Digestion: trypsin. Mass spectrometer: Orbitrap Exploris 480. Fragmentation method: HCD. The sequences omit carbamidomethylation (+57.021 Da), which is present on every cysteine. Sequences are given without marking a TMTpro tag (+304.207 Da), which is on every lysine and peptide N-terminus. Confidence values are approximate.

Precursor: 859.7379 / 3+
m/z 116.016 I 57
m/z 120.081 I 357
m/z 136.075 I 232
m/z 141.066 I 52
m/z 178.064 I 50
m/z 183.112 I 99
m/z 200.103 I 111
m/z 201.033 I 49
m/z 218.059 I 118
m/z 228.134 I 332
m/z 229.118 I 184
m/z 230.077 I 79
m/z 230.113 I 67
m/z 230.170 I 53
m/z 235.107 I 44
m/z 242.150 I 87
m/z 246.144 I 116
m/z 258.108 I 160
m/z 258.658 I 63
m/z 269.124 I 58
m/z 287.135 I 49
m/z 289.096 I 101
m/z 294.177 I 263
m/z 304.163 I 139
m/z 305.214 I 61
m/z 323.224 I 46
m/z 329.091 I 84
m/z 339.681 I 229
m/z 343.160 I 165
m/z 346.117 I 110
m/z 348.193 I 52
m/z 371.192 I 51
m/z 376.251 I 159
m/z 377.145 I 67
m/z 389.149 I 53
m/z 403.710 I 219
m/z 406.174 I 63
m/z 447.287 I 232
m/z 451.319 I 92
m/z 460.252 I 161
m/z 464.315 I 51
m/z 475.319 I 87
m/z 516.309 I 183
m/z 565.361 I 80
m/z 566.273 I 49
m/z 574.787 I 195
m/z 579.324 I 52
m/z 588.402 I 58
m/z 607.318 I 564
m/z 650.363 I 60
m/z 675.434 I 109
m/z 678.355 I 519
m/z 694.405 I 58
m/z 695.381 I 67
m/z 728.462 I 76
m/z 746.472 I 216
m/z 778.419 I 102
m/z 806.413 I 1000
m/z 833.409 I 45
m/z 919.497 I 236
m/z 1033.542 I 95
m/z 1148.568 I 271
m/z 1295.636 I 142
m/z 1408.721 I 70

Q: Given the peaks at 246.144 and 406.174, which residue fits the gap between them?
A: The residue mass of cysteine (C) with carbamidomethylation is 160.031, which matches the gap of 160.030.

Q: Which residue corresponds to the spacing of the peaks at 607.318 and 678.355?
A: A residue mass of 71.037, that of alanine (A), matches the observed gap of 71.037.

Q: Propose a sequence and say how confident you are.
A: AACAQLNDFLQEYGTQGCQV [very high]

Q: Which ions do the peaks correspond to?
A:
- b5, 806.413
- b3, 607.318
- b4, 678.355
- immonium F, 120.081
- y2-H2O, 228.134
- b8, 1148.568
- b6, 919.497
- immonium Y, 136.075
- b2, 447.287
- y2-NH3, 229.118
- internal LND, 343.160
- internal QE, 258.108
- b1, 376.251
- b9, 1295.636
- internal GC, 218.059
- y2, 246.144
- internal AQ, 200.103
- internal QGC, 346.117
- a5, 778.419
- internal CQ, 289.096
- b7, 1033.542
- internal QL, 242.150
- internal ND, 230.077
- b10, 1408.721
- internal TQ, 230.113
- internal NDF, 377.145
- y3, 406.174
- tag ion, 305.214
- a4, 650.363
- internal GTQ-H2O, 269.124
- y3-NH3, 389.149
- a3, 579.324
- internal LQE, 371.192
- internal GTQ, 287.135

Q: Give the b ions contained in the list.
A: b1, b2, b3, b4, b5, b6, b7, b8, b9 and b10.

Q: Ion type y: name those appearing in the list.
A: y2 and y3.

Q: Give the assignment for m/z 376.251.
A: m/z 376.251 is identified as b1, representing the first residue (A), charge 1+.